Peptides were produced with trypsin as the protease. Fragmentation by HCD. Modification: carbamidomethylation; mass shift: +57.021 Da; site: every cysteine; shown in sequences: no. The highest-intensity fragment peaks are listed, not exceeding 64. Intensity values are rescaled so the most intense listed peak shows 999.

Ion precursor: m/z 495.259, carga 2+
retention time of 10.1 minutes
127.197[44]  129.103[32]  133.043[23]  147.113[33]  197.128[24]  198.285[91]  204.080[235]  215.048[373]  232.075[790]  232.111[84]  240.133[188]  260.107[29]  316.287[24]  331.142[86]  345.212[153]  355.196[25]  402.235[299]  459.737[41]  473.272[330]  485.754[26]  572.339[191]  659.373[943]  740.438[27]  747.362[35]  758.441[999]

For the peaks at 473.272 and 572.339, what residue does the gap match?
That is a gap of 99.067, so it matches valine (V) (residue mass 99.068).

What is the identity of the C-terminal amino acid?
K (lysine).

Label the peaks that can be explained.
129.103: y1-H2O; 133.043: imm C(cam); 147.113: y1; 204.080: a2; 232.075: b2; 232.111: int CV-CO; 260.107: int CV; 331.142: b3; 345.212: y3; 402.235: y4; 459.737: y9++; 473.272: y5; 572.339: y6; 659.373: y7; 758.441: y8

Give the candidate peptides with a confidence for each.
ACVSVAGPTK
Assignment confidence: confident, 99%

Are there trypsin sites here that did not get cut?
None were missed.

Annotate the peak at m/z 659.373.
m/z 659.373 = y7; the last 7 residues (SVAGPTK), charge 1+.

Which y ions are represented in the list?
y1, y3, y4, y5, y6, y7, y8 and y9.

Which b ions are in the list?
b2 and b3.